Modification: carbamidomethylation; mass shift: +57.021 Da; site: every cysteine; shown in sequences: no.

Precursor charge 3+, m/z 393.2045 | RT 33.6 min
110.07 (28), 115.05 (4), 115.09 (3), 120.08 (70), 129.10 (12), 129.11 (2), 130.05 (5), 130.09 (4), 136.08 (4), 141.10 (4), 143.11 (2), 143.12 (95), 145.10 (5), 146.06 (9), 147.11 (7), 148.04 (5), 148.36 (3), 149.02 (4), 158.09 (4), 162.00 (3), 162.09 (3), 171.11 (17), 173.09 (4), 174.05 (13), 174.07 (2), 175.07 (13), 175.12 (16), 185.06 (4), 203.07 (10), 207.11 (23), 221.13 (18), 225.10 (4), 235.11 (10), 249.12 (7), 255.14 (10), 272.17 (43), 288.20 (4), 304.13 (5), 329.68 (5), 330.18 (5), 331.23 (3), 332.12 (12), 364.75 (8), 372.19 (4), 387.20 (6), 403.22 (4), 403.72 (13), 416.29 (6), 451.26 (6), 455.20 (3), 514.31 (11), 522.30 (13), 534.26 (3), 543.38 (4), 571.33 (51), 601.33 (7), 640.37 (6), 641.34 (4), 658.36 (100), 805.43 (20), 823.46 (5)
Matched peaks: 175.12 -> y1 +R | 272.17 -> y2 +P | 514.31 -> y3 +K(gg) | 571.33 -> y4 +G | 658.36 -> y5 +S | 329.68 -> y5++ | 805.43 -> y6 +F | 403.22 -> y6++ | 171.11 -> b2 +GL | 158.09 -> y1-NH3 | 255.14 -> y2-NH3 | 641.34 -> y5-NH3 | 143.12 -> a2 | 387.20 -> precursor-H2O+++ | 175.07 -> int(DS-CO) | 185.06 -> int(DS-H2O) | 203.07 -> int(DS) | 207.11 -> int(SF-CO) | 235.11 -> int(SF) | 534.26 -> int(FSGK(gg)) | 120.08 -> Imm-F
Likeliest peptide: GLDSFSGK(gg)PR, probability 99%
PTMs: a diglycine remnant of ubiquitin on K8; Chemical formula: C50H80N16O17; Error: +2.5 ppm; Explained intensity: 67%; Cleavages seen: 7 of 9; Protein: Ryanodine receptor 1 (Ryr1, E9PZQ0); Protein positions: 418-427; Organism: Mus musculus; Observed mass: 1176.592 Da; Order not shown by the fragments: G1-L2, D3-S4

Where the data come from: The analysed material came from Mus musculus. The sample: material: tibialis anterior muscle (pooled); extract: diGly (K-ε-GG) ubiquitin remnant peptide enrichment. Protein cleavage by trypsin. The instrument in this experiment was Orbitrap Fusion Lumos; ions were fragmented by HCD.